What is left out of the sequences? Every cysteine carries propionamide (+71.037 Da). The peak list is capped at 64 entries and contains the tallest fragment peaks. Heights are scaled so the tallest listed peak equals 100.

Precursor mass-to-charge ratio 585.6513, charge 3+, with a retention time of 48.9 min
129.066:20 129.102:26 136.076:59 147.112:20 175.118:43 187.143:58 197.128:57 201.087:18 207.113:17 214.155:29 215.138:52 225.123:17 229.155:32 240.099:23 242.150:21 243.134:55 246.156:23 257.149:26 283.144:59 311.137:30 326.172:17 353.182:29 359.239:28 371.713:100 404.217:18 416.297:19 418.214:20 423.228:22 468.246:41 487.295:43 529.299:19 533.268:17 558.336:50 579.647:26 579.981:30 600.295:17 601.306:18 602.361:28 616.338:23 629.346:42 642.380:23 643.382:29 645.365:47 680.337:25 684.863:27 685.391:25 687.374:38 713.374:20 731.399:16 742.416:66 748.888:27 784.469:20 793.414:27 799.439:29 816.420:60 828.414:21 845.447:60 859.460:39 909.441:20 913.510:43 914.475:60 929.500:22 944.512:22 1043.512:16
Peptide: QLQQAELVNEADKLR
Reliability: 99%
Alternative assignments: none
Chemical formula: C74H127N23O26; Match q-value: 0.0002; From protein: Aminopeptidase N (ANPEP, P79098); Position in protein: 814-828; Observed mass: 1753.932 Da; Termini: one end was not made by the enzyme
Fragment ions:
175.118 → y1
214.155 → a2
225.123 → b2-NH3
242.150 → b2
353.182 → b3-NH3
416.297 → y3
423.228 → y7 2+
529.299 → y9 2+
579.647 → prec-H2O 3+
579.981 → prec-NH3 3+
602.361 → y5
629.346 → y11 2+
680.337 → b6-H2O
684.863 → y12-NH3 2+
731.399 → y6
748.888 → y13-NH3 2+
793.414 → b7-H2O
828.414 → y7-NH3
845.447 → y7
944.512 → y8

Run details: The sample comes from Bos taurus. The protease here was trypsin. The mass spectrometer used for acquisition was Q Exactive HF.